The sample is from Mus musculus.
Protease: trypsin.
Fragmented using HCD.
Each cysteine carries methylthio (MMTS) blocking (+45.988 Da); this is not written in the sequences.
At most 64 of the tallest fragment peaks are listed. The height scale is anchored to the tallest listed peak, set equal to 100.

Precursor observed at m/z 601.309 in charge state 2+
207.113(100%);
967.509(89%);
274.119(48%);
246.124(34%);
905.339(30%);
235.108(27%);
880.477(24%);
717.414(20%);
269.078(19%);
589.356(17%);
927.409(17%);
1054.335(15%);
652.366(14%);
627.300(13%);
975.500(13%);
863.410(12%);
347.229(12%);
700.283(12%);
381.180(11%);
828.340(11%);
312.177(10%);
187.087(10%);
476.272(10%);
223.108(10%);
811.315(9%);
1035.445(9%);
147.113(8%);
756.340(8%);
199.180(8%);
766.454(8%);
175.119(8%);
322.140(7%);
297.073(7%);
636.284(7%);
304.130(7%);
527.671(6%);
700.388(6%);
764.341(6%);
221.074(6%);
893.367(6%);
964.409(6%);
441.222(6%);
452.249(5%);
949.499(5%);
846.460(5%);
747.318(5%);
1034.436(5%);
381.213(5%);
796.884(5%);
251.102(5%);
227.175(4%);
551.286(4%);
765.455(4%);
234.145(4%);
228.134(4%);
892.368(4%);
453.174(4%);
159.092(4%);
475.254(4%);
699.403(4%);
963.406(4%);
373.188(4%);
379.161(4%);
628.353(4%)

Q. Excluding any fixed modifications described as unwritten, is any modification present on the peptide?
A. No reportable modification.

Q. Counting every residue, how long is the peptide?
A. A total of 10 residues.

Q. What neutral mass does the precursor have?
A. Using (m/z − 1.00728) × 2, the mass is 1200.603 Da.

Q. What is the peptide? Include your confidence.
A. SFSYQLESLK [98%]

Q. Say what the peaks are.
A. a2 (207.113) | y8 (967.509) | b2 (235.108) | y7 (880.477) | y6 (717.414) | y5 (589.356) | y3 (347.229) | y4 (476.272) | int. SY-CO (223.108) | y1 (147.113) | b3 (322.140) | b3-H2O (304.130) | y6-NH3 (700.388) | y8-H2O (949.499) | int. SY (251.102) | y8-H2O++ (475.254) | y6-H2O (699.403) | int. SYQ (379.161)

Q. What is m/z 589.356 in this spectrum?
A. m/z 589.356: y5, the last 5 residues (LESLK), charge 1+.

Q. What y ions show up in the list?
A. y1, y3, y4, y5, y6, y7 and y8.

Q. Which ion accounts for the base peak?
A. m/z 207.113 corresponds to a2, i.e. the first 2 residues (SF), charge 1+, minus CO.

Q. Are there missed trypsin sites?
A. There are none.